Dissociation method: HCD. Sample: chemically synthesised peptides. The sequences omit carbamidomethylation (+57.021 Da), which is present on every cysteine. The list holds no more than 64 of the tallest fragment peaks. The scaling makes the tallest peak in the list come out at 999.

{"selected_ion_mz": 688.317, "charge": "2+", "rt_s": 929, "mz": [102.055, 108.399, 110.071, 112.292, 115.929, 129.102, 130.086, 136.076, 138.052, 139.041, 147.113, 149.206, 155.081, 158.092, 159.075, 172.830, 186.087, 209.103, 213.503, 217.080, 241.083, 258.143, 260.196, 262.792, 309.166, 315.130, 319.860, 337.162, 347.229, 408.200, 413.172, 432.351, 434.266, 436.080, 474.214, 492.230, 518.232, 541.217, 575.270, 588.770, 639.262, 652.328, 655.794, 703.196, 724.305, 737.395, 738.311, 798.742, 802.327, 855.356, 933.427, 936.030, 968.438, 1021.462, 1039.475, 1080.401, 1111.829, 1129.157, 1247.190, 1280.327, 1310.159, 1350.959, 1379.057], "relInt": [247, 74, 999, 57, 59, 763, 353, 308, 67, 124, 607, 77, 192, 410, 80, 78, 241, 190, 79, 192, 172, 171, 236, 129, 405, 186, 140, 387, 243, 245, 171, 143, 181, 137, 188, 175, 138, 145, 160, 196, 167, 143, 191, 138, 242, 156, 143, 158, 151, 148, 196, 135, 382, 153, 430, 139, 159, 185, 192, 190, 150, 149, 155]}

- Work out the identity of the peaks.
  {"imm H": 110.071, "y1-H2O": 129.102, "y1-NH3": 130.086, "y1": 147.113, "y2": 260.196, "a4": 309.166, "b4": 337.162, "y3": 347.229, "b5": 408.200, "y4": 434.266, "y11++": 588.770, "y6": 652.328, "b8": 724.305, "b9": 855.356, "y9": 968.438, "y10-H2O": 1021.462, "y10": 1039.475}

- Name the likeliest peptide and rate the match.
  AGAHANSDMSSSLK
ID confidence: firm

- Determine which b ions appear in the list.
  b4, b5, b8 and b9.